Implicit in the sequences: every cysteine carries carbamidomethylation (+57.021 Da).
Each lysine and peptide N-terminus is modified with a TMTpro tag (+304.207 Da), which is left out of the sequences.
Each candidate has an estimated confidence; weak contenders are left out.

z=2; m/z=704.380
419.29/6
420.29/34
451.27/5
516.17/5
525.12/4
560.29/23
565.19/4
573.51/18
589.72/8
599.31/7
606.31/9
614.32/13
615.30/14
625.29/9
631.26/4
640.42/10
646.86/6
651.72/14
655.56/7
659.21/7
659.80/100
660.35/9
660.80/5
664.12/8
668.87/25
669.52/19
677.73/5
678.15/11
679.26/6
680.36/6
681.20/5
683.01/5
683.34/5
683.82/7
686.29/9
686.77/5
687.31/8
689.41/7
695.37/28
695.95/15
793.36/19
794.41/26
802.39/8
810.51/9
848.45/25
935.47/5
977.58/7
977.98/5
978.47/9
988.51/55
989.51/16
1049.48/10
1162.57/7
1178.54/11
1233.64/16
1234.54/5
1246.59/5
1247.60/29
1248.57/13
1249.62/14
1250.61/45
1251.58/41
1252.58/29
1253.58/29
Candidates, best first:
1) DWLESNLAR	firm
Mods: only the fixed ones | Theoretical neutral mass: 1406.7479 Da | Matched intensity: 26% | Bond coverage: 8 of 8 | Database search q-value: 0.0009 | Observed mass: 1406.745 Da
Ions assigned:
419.29/6 none
420.29/34 b1
451.27/5 none
516.17/5 none
525.12/4 none
560.29/23 y5
565.19/4 none
573.51/18 none
589.72/8 none
599.31/7 none
606.31/9 b2
614.32/13 none
615.30/14 none
625.29/9 none
631.26/4 none
640.42/10 none
646.86/6 none
651.72/14 none
655.56/7 none
659.21/7 none
659.80/100 none
660.35/9 none
660.80/5 none
664.12/8 none
668.87/25 none
669.52/19 none
677.73/5 none
678.15/11 none
679.26/6 none
680.36/6 none
681.20/5 none
683.01/5 none
683.34/5 none
683.82/7 none
686.29/9 none
686.77/5 none
687.31/8 none
689.41/7 y6
695.37/28 prec-H2O(2+)
695.95/15 none
793.36/19 none
794.41/26 none
802.39/8 y7
810.51/9 none
848.45/25 b4
935.47/5 b5
977.58/7 none
977.98/5 none
978.47/9 none
988.51/55 y8
989.51/16 y8+i
1049.48/10 b6
1162.57/7 b7
1178.54/11 none
1233.64/16 b8
1234.54/5 b8+i
1246.59/5 none
1247.60/29 none
1248.57/13 none
1249.62/14 none
1250.61/45 none
1251.58/41 none
1252.58/29 none
1253.58/29 none

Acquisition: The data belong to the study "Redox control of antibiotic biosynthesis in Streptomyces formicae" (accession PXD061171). Species sampled: Streptomyces formicae. Sample details: material: whole-cell biomass; medium: SFM agar; time: 5 days growth. The enzyme used for digestion was trypsin. Instrument = Orbitrap Eclipse; fragmentation = CID. MS2 resolution: low (0.5 m/z tolerance).